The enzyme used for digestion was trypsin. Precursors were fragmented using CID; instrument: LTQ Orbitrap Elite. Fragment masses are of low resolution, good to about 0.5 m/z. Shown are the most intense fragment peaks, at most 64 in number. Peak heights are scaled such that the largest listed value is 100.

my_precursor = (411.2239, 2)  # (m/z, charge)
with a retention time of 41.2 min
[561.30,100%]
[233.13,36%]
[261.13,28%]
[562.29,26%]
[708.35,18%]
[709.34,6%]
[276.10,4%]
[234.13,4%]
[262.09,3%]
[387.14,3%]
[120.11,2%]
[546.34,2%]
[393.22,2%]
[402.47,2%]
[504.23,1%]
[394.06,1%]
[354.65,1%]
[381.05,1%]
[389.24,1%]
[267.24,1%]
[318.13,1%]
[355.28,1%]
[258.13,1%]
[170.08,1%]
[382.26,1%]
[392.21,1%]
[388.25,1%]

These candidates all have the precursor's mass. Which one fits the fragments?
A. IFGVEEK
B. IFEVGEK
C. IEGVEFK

A fits best. How many b and y ions does each candidate match? 8 for A, 6 for B and 3 for C.

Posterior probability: 98%
Assigned peaks: {"276.10": "y2", "561.30": "y5", "708.35": "y6", "261.13": "b2", "546.34": "b5", "387.14": "y3-H2O", "233.13": "a2", "120.11": "imm. F", "562.29": "y5 13C", "709.34": "y6 13C"}